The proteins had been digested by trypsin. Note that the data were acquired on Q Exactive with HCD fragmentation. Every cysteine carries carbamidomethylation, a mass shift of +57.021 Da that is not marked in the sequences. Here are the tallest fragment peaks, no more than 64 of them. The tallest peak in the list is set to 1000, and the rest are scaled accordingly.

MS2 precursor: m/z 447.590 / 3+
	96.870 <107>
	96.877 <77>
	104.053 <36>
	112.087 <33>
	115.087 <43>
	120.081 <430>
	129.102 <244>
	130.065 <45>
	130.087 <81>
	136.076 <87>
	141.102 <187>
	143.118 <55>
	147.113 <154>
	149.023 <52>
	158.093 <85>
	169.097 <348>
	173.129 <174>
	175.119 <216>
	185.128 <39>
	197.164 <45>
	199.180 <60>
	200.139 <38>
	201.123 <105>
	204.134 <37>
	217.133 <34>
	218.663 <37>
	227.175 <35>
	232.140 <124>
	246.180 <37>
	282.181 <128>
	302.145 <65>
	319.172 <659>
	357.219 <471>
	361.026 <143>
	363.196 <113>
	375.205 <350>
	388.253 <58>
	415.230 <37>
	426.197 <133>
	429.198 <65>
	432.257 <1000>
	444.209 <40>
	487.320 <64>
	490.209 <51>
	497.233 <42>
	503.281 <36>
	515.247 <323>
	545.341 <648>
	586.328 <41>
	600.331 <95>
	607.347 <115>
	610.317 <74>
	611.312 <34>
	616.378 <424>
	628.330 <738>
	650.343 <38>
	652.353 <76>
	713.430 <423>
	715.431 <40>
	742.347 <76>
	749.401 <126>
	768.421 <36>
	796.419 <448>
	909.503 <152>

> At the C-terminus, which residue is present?
Arginine (R)

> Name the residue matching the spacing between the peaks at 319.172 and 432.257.
A gap of 113.085 fits leucine or isoleucine (L/I), residue mass 113.084.

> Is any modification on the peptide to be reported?
Yes. On the peptide: deamidation on N4.

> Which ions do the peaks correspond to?
y1 +R	175.12
y2 +G	232.14
y3 +S	319.17
y4 +L	432.26
y5 +I	545.34
y6 +A	616.38
y7 +P	713.43
y7(2+)	357.22
b2 +KA	200.14
b4 +EN[Deamidated]	444.21
b5 +A	515.25
b6 +L	628.33
b7(2+) +P	363.20
b8 +A	796.42
b9 +I	909.50
y1-NH3	158.09
y3-NH3	302.15
y4-NH3	415.23
b4-H2O	426.20
b5-H2O	497.23
b6-H2O	610.32
b10-NH3(2+)	503.28
a6	600.33
a8	768.42
internal PA-CO	141.10
internal PA	169.10
internal LS-CO	173.13
internal AL	185.13
internal IL-CO	199.18
internal LS	201.12
internal IL	227.18
internal ALP	282.18
internal EN[Deamidated]AL	429.20
Imm-R-NH3	112.09

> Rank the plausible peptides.
KAEN[Deamidated]ALPAILSGR [confident]